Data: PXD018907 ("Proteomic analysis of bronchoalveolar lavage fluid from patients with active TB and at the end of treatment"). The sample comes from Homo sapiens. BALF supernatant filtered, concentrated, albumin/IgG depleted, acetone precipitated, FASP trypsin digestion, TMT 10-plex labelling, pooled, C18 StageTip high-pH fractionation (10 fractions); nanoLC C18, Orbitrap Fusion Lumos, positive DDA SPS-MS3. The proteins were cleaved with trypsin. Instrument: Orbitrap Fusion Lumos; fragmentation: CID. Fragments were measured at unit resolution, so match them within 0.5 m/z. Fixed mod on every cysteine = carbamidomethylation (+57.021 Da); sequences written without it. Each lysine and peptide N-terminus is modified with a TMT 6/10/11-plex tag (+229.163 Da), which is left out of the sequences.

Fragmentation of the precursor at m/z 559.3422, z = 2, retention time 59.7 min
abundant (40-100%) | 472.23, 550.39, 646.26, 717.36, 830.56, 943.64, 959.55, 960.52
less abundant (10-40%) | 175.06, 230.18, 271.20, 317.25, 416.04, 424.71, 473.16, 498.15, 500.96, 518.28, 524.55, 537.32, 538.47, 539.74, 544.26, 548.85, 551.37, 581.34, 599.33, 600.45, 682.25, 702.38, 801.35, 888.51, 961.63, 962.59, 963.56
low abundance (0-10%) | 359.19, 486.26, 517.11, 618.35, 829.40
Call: SVTEALIR 0.99
PTMs: only the fixed ones | Elemental formula: C46[13C]4H89N12[15N]O15 | Error: -0.6 ppm | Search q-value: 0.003 | Organism: Homo sapiens | Specificity: one end was not made by the enzyme | Order not fixed by the main ion series: T3-E4
Identified fragments: 175.06 y1, 271.20 y2-NH3, 317.25 b1, 472.23 y4, 473.16 y4 isotope, 550.39 precursor-H2O++, 618.35 a4, 646.26 b4, 702.38 y6, 717.36 b5, 801.35 y7, 830.56 b6, 943.64 b7